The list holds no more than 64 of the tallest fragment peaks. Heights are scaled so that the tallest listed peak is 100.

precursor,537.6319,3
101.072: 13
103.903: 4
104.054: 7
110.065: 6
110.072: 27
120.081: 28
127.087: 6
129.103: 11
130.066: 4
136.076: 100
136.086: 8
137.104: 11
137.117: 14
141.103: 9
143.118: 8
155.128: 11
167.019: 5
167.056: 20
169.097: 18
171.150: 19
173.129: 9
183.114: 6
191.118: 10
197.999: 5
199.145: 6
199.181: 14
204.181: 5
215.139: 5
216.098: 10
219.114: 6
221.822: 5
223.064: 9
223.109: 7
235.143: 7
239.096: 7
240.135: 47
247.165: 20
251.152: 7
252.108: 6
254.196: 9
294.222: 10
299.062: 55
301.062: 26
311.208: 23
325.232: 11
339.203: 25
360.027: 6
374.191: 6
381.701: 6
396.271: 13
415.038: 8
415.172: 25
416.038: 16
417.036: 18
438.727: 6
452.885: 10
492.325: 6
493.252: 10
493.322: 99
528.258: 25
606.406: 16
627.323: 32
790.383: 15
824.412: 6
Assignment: YNHLVYSQIPAAVK[Label:13C(6)15N(2)]
P(correct): 99%
Modifications: a heavy SILAC label on K14
Elemental formula: C69[13C]6H115N17[15N]2O20
Theoretical neutral mass: 1609.8708 Da
Error: +1.9 ppm
Share of listed intensity explained: 55%
Species: Homo sapiens
Neutral mass: 1609.874 Da
Stretches of unproven order: Y1-H3, S7-Q8
Identified fragments:
101.072: 13 = immonium Q
103.903: 4 = unassigned
104.054: 7 = unassigned
110.065: 6 = unassigned
110.072: 27 = immonium H
120.081: 28 = unassigned
127.087: 6 = unassigned
129.103: 11 = unassigned
130.066: 4 = unassigned
136.076: 100 = immonium Y
136.086: 8 = unassigned
137.104: 11 = unassigned
137.117: 14 = y1-H2O+
141.103: 9 = internal-PA-CO
143.118: 8 = unassigned
155.128: 11 = y1+
167.019: 5 = unassigned
167.056: 20 = unassigned
169.097: 18 = internal-PA
171.150: 19 = unassigned
173.129: 9 = unassigned
183.114: 6 = unassigned
191.118: 10 = unassigned
197.999: 5 = unassigned
199.145: 6 = unassigned
199.181: 14 = unassigned
204.181: 5 = unassigned
215.139: 5 = unassigned
216.098: 10 = internal-SQ
219.114: 6 = unassigned
221.822: 5 = unassigned
223.064: 9 = unassigned
223.109: 7 = unassigned
235.143: 7 = unassigned
239.096: 7 = unassigned
240.135: 47 = internal-PAA
247.165: 20 = y5++
251.152: 7 = internal-HL
252.108: 6 = internal-NH
254.196: 9 = y2+
294.222: 10 = unassigned
299.062: 55 = unassigned
301.062: 26 = unassigned
311.208: 23 = unassigned
325.232: 11 = y3+
339.203: 25 = internal-QIP
360.027: 6 = unassigned
374.191: 6 = unassigned
381.701: 6 = unassigned
396.271: 13 = y4+
415.038: 8 = unassigned
415.172: 25 = b3+
416.038: 16 = unassigned
417.036: 18 = unassigned
438.727: 6 = unassigned
452.885: 10 = unassigned
492.325: 6 = unassigned
493.252: 10 = unassigned
493.322: 99 = y5+
528.258: 25 = b4+
606.406: 16 = y6+
627.323: 32 = b5+
790.383: 15 = b6+
824.412: 6 = unassigned

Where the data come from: Derived from Homo sapiens. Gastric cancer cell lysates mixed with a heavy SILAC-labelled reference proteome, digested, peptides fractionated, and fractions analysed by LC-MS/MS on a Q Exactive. Conditions of this sample: strain: SNU-1; material: cells; health: stomach cancer; fraction: fraction 7. The protease here was trypsin. Fragmentation by HCD; spectra measured on Q Exactive.